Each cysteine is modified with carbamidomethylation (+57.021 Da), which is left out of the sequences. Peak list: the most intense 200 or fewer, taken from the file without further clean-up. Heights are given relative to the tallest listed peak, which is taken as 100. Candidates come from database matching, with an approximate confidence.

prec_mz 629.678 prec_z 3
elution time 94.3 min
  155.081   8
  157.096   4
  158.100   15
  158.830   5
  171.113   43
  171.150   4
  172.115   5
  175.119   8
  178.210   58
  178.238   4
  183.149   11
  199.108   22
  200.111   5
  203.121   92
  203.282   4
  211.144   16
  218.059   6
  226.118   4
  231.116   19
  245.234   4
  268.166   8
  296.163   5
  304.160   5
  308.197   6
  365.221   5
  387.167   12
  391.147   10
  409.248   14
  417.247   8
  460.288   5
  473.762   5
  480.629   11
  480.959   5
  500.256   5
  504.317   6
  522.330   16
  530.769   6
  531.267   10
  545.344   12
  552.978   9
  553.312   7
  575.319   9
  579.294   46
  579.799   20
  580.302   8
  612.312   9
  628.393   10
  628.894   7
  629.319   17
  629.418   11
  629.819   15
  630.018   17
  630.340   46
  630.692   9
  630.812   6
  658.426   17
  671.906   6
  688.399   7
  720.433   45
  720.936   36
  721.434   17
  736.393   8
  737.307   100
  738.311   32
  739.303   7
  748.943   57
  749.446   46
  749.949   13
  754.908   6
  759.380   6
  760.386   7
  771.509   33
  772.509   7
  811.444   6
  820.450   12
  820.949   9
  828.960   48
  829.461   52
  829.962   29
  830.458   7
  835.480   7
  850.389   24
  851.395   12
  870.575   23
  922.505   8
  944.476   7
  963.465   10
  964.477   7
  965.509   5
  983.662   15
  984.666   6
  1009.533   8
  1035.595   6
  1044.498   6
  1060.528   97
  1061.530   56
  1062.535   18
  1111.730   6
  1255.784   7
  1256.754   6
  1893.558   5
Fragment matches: y1 175.12, y2 304.16, y3 417.25, y4 545.34, y5 658.43, y6 771.51, y7 870.58, y8 983.66, y9 1111.73, y11 1255.78, y12++ 671.91, y13++ 720.43, y14++ 748.94, y15++ 828.96, y15+++ 552.98, b2 231.12, b3 391.15, y15-NH3++ 820.45, a2 203.12, y15+++ 13C 553.31, y13++ 13C 720.94, y13++ 13C2 721.43, y14++ 13C 749.45, y14++ 13C2 749.95, y6 13C 772.51, y15-NH3++ 13C 820.95, y15++ 13C 829.46, y15++ 13C2 829.96, y15++ 13C3 830.46, y8 13C 984.67
Plausible peptides: {"MVCGPSGSQLVLLKLER": "very strong, 99%"}
Modified residues: only the fixed ones; Calculated mass: 1886.0118 Da; Residues the ladder does not order: M1-V2, G7-S8

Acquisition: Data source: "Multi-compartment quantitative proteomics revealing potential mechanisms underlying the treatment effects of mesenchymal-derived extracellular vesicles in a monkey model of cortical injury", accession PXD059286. Species sampled: Macaca mulatta. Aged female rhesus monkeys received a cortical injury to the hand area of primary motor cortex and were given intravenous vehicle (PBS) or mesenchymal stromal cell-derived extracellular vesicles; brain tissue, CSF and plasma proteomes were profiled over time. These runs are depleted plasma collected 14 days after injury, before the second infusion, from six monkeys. Sample conditions: material: depleted plasma; health: cortical injury of primary motor cortex; time: 14 days after injury (before second infusion). Proteins were digested with trypsin. Acquired on Orbitrap Fusion Lumos with HCD.